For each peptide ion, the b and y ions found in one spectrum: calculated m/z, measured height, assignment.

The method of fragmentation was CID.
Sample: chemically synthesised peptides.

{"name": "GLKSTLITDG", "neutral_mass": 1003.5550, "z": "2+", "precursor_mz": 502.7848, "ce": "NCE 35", "data": [[171.113, 4, "b2"], [191.066, 12, "y2"], [292.114, 41, "y3"], [299.208, 4, "b3"], [357.231, 5, "b7 2+"], [386.240, 2, "b4"], [405.198, 18, "y4"], [407.755, 7, "b8 2+"], [417.732, 1, "y8 2+"], [465.269, 54, "b9 2+"], [474.274, 3, "y9 2+"], [487.287, 7, "b5"], [518.282, 6, "y5"], [600.372, 27, "b6"], [619.330, 2, "y6"], [706.362, 9, "y7"], [713.456, 100, "b7"], [814.503, 35, "b8"], [834.457, 9, "y8"]]}

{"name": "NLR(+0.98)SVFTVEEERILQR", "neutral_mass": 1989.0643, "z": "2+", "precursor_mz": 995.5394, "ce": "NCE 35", "data": [[303.178, 5, "y2"], [385.219, 18, "b3"], [416.262, 10, "y3"], [524.277, 3, "b9 2+"], [529.346, 31, "y4"], [536.791, 3, "y8 2+"], [586.325, 10, "y9 2+"], [636.849, 3, "y10 2+"], [653.320, 8, "b11 2+"], [685.447, 64, "y5"], [710.383, 11, "y11 2+"], [718.388, 6, "b6"], [731.370, 2, "b12 2+"], [759.917, 14, "y12 2+"], [787.912, 3, "b13 2+"], [803.433, 92, "y13 2+"], [814.489, 96, "y6"], [819.436, 12, "b7"], [844.454, 2, "b14 2+"], [881.976, 14, "y14 2+"], [908.484, 9, "b15 2+"], [938.518, 66, "y15 2+"], [943.532, 100, "y7"], [1072.575, 4, "y8"], [1171.643, 5, "y9"], [1272.691, 13, "y10"], [1419.759, 20, "y11"], [1461.733, 14, "b12"], [1518.828, 19, "y12"], [1574.817, 13, "b13"], [1605.859, 4, "y13"], [1687.901, 7, "b14"], [1815.960, 33, "b15"]]}

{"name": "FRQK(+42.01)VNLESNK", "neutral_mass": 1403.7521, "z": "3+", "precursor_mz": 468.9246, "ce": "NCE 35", "data": [[147.113, 1, "y1"], [261.156, 3, "y2"], [295.661, 10, "y5 2+"], [301.674, 56, "b4 2+"], [304.177, 5, "b2"], [348.188, 32, "y3"], [351.208, 100, "b5 2+"], [352.682, 22, "y6 2+"], [402.217, 8, "y7 2+"], [408.230, 49, "b6 2+"], [432.235, 3, "b3"], [477.230, 49, "y4"], [487.269, 2, "y8 2+"], [529.293, 13, "b8 2+"], [551.299, 3, "y9 2+"], [572.809, 6, "b9 2+"], [590.314, 52, "y5"], [602.341, 38, "b4"], [629.831, 5, "b10 2+"], [701.409, 26, "b5"], [704.357, 96, "y6"], [803.426, 10, "y7"], [815.452, 8, "b6"], [928.536, 1, "b7"]]}

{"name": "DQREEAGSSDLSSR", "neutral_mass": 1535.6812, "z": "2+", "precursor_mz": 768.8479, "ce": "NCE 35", "data": [[462.267, 16, "y4"], [647.305, 1, "y12 2+"], [658.279, 2, "b5"], [711.334, 100, "y13 2+"], [729.316, 2, "b6"], [751.358, 2, "y7"], [808.380, 2, "y8"], [879.417, 5, "y9"], [960.402, 5, "b9"], [1008.459, 1, "y10"], [1075.429, 11, "b10"], [1137.502, 2, "y11"]]}

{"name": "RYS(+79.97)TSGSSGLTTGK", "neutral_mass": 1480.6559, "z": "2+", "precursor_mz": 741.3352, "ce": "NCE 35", "data": [[305.182, 19, "y3"], [320.172, 24, "b2"], [375.703, 2, "y8 2+"], [404.214, 9, "y9 2+"], [406.230, 25, "y4"], [410.155, 1, "b7 2+"], [453.671, 3, "b8 2+"], [482.182, 2, "b9 2+"], [487.170, 2, "b3"], [498.254, 2, "y11 2+"], [519.314, 5, "y5"], [538.724, 3, "b10 2+"], [576.335, 9, "y6"], [581.753, 6, "y12 2+"], [588.218, 3, "b4"], [589.248, 2, "b11 2+"], [639.772, 6, "b12 2+"], [663.367, 10, "y7"], [675.250, 7, "b5"], [732.271, 100, "b6"], [750.399, 10, "y8"], [807.421, 13, "y9"], [819.303, 3, "b7"], [894.453, 21, "y10"], [906.335, 2, "b8"], [963.357, 3, "b9"], [995.500, 48, "y11"], [1076.441, 16, "b10"], [1162.499, 23, "y12"], [1177.489, 3, "b11"], [1325.562, 2, "y13"], [1335.558, 4, "b13"]]}

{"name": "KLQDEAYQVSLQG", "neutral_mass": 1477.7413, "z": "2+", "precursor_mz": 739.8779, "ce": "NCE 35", "data": [[242.186, 5, "b2"], [317.182, 5, "y3"], [370.245, 3, "b3"], [404.214, 19, "y4"], [485.272, 4, "b4"], [488.740, 4, "b8 2+"], [503.282, 15, "y5"], [538.275, 6, "b9 2+"], [581.791, 12, "b10 2+"], [614.314, 11, "b5"], [631.341, 16, "y6"], [638.333, 21, "b11 2+"], [685.352, 21, "b6"], [702.362, 69, "b12 2+"], [794.404, 13, "y7"], [848.415, 30, "b7"], [865.441, 5, "y8"], [976.473, 32, "b8"], [994.484, 1, "y9"], [1075.542, 100, "b9"], [1109.511, 2, "y10"], [1162.574, 20, "b10"], [1237.570, 2, "y11"], [1275.658, 45, "b11"]]}

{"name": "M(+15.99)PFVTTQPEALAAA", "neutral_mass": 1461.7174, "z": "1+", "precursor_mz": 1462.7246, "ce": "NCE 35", "data": [[491.232, 2, "b4"], [592.280, 3, "b5"], [642.346, 15, "y7"], [693.328, 5, "b6"], [770.404, 6, "y8"], [821.386, 37, "b7"], [871.452, 4, "y9"], [918.439, 2, "b8"], [972.500, 9, "y10"], [1047.482, 7, "b9"], [1071.568, 3, "y11"], [1218.636, 5, "y12"], [1231.603, 52, "b11"], [1302.640, 72, "b12"], [1315.689, 3, "y13"], [1373.677, 100, "b13"]]}

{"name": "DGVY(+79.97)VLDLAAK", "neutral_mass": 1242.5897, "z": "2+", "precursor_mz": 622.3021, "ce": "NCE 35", "data": [[218.150, 9, "y2"], [272.124, 11, "b3"], [289.187, 11, "y3"], [402.271, 19, "y4"], [486.744, 4, "y8 2+"], [515.154, 20, "b4"], [517.298, 53, "y5"], [536.278, 41, "y9 2+"], [564.789, 17, "y10 2+"], [614.222, 29, "b5"], [630.382, 34, "y6"], [727.306, 14, "b6"], [729.451, 38, "y7"], [842.333, 9, "b7"], [955.417, 7, "b8"], [972.480, 100, "y8"], [1026.454, 9, "b9"], [1071.549, 2, "y9"], [1097.491, 6, "b10"], [1128.570, 1, "y10"]]}

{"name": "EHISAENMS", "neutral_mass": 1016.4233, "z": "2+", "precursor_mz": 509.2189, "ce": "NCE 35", "data": [[237.090, 4, "y2"], [267.109, 3, "b2"], [334.156, 1, "b6 2+"], [351.133, 4, "y3"], [380.193, 3, "b3"], [391.177, 4, "b7 2+"], [444.698, 2, "y8 2+"], [456.698, 100, "b8 2+"], [467.225, 2, "b4"], [480.176, 2, "y4"], [538.262, 1, "b5"], [638.245, 2, "y6"], [667.305, 10, "b6"], [751.329, 1, "y7"], [781.348, 38, "b7"], [912.388, 15, "b8"]]}